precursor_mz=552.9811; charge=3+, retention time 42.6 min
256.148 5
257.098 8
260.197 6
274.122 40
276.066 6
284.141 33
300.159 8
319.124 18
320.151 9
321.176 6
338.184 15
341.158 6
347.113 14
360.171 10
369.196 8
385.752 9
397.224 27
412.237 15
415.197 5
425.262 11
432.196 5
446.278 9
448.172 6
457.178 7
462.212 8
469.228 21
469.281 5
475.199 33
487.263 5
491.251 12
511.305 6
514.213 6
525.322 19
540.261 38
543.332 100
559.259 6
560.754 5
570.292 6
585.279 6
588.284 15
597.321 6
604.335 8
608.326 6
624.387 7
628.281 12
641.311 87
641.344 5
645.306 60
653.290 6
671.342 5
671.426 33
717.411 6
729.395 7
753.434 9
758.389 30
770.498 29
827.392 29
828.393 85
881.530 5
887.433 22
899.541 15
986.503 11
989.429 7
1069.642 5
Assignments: 260.197 y2, 300.159 int(GLE), 360.171 b3, 385.752 y6²⁺, 397.224 int(PWI), 412.237 int(KPW), 446.278 y3, 475.199 b4, 511.305 int(VKPW), 525.322 y4-H2O, 543.332 y4, 588.284 b5, 597.321 b11-H2O²⁺, 628.281 b6-NH3, 645.306 b6, 671.426 y5, 729.395 y12²⁺, 758.389 b7, 770.498 y6, 881.530 y7-H2O, 887.433 b8, 899.541 y7, 986.503 b9, 1069.642 y9
Sequence: KAC(cam)DLGLEVKPWIK (99%)
Modifications: carbamidomethylation on C3
Elemental formula: C76H125N19O20S
Error: +8.8 ppm
Cleavages seen: 11 of 13
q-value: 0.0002
Observed mass: 1655.921 Da

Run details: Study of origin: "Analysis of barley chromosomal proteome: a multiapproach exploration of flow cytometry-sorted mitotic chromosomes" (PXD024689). Organism: Hordeum vulgare. Experimental condition: strain: Morex. The peptides come from proteins digested with trypsin. The spectra were recorded on maXis.